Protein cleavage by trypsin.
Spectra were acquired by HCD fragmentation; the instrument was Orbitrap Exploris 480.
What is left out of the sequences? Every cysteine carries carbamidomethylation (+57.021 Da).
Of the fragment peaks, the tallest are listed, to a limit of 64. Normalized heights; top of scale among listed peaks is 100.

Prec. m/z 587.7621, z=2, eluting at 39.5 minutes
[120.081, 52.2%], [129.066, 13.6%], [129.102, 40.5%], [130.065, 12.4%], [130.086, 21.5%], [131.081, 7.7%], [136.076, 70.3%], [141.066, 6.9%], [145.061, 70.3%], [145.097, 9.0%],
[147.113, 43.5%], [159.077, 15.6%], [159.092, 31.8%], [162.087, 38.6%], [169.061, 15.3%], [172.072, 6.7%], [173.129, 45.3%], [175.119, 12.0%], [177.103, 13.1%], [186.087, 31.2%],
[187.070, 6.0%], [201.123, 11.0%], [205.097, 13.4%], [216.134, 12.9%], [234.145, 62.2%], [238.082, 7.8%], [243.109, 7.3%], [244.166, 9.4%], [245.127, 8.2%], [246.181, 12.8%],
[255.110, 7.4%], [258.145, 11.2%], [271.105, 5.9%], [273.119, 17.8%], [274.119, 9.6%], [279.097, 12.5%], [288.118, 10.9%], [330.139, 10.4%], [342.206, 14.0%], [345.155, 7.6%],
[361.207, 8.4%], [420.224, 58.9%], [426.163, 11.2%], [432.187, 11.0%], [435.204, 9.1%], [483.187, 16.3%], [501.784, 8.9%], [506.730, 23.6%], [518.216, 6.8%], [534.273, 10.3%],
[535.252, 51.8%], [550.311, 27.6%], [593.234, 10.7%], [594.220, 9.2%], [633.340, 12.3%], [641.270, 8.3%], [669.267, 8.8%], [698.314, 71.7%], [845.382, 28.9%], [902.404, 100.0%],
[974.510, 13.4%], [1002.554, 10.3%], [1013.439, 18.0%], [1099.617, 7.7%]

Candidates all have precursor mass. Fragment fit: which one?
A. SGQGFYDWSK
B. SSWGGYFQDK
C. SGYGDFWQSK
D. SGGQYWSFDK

A, SGQGFYDWSK.

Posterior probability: 99%
Marked peaks:
902.404 → y7
698.314 → y5
145.061 → b2
136.076 → imm(Y)
234.145 → y2
420.224 → y3
120.081 → imm(F)
535.252 → y4
147.113 → y1
129.102 → y1-H2O
159.092 → imm(W)
186.087 → internal-GQ
845.382 → y6
506.730 → y8-H2O(2+)
130.086 → y1-NH3
1013.439 → y8-NH3
273.119 → b3
483.187 → internal-GFYD
205.097 → internal-GF
177.103 → internal-GF-CO
216.134 → y2-H2O
279.097 → internal-YD
426.163 → internal-FYD
330.139 → b4
274.119 → internal-WS
245.127 → a3
255.110 → b3-H2O
243.109 → internal-GQG